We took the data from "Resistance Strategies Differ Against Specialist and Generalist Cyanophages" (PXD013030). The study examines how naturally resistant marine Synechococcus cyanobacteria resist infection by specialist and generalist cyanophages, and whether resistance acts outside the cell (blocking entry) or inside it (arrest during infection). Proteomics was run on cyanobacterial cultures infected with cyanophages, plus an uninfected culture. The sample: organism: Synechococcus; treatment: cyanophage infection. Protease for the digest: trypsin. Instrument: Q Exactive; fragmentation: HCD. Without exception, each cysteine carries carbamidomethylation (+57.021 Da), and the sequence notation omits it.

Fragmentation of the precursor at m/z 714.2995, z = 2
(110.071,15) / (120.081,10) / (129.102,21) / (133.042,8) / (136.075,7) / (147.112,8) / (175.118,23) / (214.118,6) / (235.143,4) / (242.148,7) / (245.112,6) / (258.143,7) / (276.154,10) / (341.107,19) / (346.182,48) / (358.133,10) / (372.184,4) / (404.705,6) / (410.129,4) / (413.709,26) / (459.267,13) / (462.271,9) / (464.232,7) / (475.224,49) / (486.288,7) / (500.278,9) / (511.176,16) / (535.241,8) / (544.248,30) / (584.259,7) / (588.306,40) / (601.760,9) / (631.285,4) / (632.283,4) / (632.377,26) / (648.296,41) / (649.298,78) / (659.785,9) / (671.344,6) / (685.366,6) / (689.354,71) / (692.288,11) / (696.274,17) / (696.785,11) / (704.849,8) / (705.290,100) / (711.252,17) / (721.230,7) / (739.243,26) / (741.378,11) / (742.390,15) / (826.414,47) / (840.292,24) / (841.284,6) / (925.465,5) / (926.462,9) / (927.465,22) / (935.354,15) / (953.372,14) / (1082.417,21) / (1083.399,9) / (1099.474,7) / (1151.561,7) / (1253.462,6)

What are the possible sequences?
[-17.0265]-QNDCTHTIEGNR
Assignment confidence: almost certain

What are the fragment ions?
175.118: y1
346.182: y3
475.224: y4
588.306: y5
689.354: y6
826.414: y7
413.709: y7^2
927.465: y8
464.232: y8^2
544.248: y9^2
601.760: y10^2
341.107: b3
739.243: b6
840.292: b7
953.372: b8
1082.417: b9
671.344: y6-H2O
404.705: y7-H2O^2
535.241: y9-H2O^2
721.230: b6-H2O
935.354: b8-H2O
711.252: a6
705.290: precursor-H2O^2
110.071: immonium H
133.042: immonium C(cam)